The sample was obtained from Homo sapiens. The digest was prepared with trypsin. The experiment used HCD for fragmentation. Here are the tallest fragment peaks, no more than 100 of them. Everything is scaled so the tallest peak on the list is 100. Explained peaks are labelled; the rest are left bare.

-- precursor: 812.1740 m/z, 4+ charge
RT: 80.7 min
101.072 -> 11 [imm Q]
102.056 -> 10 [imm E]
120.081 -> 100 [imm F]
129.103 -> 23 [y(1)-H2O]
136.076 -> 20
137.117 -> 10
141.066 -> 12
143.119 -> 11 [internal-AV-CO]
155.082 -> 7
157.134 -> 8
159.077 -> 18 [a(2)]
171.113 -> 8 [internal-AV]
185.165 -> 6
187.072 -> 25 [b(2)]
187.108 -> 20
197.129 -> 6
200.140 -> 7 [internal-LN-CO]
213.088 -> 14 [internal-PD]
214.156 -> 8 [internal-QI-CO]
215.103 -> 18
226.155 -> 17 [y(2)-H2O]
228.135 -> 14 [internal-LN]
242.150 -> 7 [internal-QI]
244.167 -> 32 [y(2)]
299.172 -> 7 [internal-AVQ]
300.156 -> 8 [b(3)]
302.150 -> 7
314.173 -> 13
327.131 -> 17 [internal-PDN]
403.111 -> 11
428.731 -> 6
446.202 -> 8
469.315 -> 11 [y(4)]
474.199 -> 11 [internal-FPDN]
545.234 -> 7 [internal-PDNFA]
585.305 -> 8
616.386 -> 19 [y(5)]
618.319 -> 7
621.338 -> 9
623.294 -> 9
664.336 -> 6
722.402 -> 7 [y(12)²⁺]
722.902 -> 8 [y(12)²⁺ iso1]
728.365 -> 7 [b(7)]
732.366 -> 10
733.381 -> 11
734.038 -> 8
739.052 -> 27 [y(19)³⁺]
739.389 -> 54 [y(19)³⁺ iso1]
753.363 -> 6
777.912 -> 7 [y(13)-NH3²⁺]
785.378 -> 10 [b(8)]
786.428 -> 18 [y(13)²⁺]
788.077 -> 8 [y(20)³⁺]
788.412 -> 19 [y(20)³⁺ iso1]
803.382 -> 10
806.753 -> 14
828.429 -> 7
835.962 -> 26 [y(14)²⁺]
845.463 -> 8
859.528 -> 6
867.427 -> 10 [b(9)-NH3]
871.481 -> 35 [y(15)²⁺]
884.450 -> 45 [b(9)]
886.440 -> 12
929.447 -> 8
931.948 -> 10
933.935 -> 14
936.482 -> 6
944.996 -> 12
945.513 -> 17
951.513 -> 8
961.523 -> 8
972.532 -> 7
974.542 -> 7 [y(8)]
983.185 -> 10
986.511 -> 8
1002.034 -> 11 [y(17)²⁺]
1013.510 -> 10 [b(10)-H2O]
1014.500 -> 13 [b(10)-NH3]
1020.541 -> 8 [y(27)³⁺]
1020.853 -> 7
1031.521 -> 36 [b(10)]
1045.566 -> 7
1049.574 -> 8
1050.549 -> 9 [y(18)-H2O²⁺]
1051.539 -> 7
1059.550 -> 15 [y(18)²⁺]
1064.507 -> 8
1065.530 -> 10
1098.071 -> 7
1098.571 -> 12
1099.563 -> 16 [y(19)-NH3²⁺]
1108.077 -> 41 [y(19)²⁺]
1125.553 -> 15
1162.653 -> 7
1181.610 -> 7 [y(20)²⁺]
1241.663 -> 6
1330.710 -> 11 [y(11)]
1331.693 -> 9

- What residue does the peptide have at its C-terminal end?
  K = lysine.

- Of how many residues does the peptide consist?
  29 residues in total.

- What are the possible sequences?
  GELNGKEGVFPDNFAVQINELDKDFPKPK
Confidence: 99%

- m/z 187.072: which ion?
  It is b(2) at m/z 187.072: the first 2 residues (GE), charge 1+.

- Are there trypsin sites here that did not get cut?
  2, on the C-terminal side of K6 and K23.

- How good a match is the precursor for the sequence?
  The m/z should be 812.1674 in theory, so the error is +8.1 ppm.